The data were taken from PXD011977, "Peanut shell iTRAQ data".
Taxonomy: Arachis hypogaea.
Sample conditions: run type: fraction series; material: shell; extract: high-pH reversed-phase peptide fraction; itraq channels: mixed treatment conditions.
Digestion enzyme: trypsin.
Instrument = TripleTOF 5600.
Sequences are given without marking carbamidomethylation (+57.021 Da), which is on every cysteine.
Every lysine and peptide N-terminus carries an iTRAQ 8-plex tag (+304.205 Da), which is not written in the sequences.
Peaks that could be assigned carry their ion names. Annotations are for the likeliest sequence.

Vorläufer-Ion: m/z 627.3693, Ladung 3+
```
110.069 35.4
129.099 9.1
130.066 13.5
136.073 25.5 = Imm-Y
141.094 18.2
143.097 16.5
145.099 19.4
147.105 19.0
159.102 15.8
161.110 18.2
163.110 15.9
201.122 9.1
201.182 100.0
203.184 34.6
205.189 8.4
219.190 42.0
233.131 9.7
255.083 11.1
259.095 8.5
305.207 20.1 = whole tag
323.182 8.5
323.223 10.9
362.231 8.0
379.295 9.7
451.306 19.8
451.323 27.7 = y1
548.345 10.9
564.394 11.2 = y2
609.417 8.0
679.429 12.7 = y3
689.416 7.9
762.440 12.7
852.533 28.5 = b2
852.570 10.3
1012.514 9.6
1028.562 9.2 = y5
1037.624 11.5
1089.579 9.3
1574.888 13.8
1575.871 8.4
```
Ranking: {"KDWYDIK": "99%"}
Theoretical neutral mass: 1879.0972 Da
Share of listed intensity explained: 19%
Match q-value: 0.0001